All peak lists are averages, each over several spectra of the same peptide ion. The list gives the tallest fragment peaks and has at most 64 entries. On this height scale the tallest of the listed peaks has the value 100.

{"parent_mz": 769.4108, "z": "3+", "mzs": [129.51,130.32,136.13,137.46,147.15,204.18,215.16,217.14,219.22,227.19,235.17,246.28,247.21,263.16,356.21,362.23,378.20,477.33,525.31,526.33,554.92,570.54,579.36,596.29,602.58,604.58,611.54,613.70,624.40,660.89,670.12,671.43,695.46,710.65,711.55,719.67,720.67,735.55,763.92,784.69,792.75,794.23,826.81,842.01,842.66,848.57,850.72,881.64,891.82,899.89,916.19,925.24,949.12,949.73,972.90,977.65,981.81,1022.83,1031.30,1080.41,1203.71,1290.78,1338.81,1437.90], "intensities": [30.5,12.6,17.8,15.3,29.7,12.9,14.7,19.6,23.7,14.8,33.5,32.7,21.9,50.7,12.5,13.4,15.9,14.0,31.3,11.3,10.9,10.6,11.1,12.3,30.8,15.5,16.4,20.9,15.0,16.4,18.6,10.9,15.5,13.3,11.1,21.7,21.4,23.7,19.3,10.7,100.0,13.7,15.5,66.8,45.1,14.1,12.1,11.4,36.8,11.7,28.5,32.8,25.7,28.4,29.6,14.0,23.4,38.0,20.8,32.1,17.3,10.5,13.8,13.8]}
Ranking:
#1 FDFDVVGHYSRPEVLSLVVK (secure)
Calculated mass: 2305.2107 Da; Residues whose order the peaks leave open: F1-D2, G7-H8, Y9-S10, R11-L15
Identified fragments:
147.15,y1 +K
246.28,y2 +V
570.54,y10^2
695.46,y12^2 +YS
792.75,y14^2 +GH
842.01,y15^2 +V
891.82,y16^2 +V
949.12,y17^2 +D
1022.83,y18^2 +F
263.16,b2 +FD
525.31,b4 +FD
624.40,b5 +V
362.23,b6^2 +V
881.64,b15^2
925.24,b16^2 +S
981.81,b17^2 +L
1031.30,b18^2 +V
916.19,b16-H2O^2
235.17,a2
596.29,a5
1080.41,y19^2 or b9
136.13,Y immonium
526.33,b4 M+1

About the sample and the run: Sample organism: Zea mays. Precursor fragmentation: HCD. MS2 resolution: low (0.5 m/z tolerance).